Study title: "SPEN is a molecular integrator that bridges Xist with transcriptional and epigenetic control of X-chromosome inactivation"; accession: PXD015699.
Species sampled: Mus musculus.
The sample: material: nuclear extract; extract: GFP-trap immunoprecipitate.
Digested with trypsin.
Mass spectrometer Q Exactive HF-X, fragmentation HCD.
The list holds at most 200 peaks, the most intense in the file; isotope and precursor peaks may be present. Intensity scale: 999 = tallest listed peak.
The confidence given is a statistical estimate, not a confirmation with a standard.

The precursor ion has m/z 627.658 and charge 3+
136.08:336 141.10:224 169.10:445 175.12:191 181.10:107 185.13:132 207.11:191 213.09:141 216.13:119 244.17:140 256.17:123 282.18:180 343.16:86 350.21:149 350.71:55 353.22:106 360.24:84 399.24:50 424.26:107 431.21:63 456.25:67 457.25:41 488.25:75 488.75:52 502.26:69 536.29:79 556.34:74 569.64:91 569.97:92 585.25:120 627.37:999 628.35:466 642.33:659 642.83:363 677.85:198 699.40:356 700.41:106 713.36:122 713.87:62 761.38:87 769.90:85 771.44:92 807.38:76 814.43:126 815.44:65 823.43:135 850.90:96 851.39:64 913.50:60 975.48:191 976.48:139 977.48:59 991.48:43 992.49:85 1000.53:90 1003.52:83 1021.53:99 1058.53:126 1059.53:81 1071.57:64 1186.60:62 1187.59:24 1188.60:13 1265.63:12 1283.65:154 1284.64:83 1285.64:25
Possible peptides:
  SSPALAAPDASVDPKETPK (0.99)
Molecular formula: C81H133N21O30 | Monoisotopic mass: 1879.9527 Da | Bond coverage: 12 of 18 | Protein match: AT-rich interactive domain-containing protein 1B (Arid1b, E9Q4N7) | Protein's organism: Mus musculus
Peak identities:
m/z 642.33: y12(2+)
m/z 642.83: y12(2+) 13C
m/z 699.40: y6
m/z 677.85: y13(2+)
m/z 282.18: int(PAL)
m/z 1283.65: y12
m/z 350.21: y6(2+)
m/z 244.17: y2
m/z 814.43: y7
m/z 256.17: int(ALA)
m/z 713.36: y14(2+)
m/z 585.25: int(PDASVD)
m/z 424.26: int(PALAA)
m/z 700.41: y6 13C
m/z 353.22: int(PALA)
m/z 569.97: y17(3+) 13C
m/z 569.64: y17(3+)
m/z 1000.53: y9
m/z 343.16: b4
m/z 769.90: y15(2+)
m/z 1284.64: y12 13C
m/z 536.29: y10(2+)
m/z 456.25: b5
m/z 815.44: y7 13C
m/z 1071.57: y10
m/z 1186.60: y11
m/z 713.87: y14(2+) 13C
m/z 913.50: y8
m/z 350.71: y6(2+) 13C
m/z 457.25: b5 13C
m/z 1285.64: y12 13C2
m/z 1265.63: y12-H2O